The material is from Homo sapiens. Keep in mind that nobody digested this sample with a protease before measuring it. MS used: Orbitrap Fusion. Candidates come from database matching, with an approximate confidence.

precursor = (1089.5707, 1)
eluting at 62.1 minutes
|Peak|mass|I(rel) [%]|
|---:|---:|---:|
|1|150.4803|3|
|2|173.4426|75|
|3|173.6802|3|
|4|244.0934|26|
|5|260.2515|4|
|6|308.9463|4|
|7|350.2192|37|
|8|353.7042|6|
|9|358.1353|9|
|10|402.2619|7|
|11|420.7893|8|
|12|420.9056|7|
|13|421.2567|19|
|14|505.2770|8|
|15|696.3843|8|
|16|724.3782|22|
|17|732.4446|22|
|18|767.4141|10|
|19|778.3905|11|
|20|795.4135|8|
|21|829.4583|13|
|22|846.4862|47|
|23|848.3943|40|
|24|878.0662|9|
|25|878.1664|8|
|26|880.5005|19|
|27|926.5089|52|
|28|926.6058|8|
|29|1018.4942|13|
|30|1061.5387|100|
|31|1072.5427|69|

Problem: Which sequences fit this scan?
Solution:
1) NENPLRALY, probability 99%

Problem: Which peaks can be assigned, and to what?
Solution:
732.4446 y6+
846.4862 y7+ +N
244.0934 b2+ +NE
358.1353 b3+ +N
724.3782 b6+ +PLR
795.4135 b7+ +A
505.2770 y4-NH3+
829.4583 y7-NH3+
778.3905 b7-NH3+
696.3843 a6+
767.4141 a7+
1072.5427 prec-NH3+

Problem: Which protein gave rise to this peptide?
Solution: Serine/threonine-protein kinase PAK 1 (PAK1, Q13153), residues 466 to 474; the same sequence is also encoded elsewhere (other genes: 2).

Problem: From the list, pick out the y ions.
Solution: y6 and y7.

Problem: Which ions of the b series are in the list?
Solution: b2, b3, b6 and b7.

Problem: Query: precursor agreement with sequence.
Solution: Calc. m/z 1089.5687, error +1.8 ppm.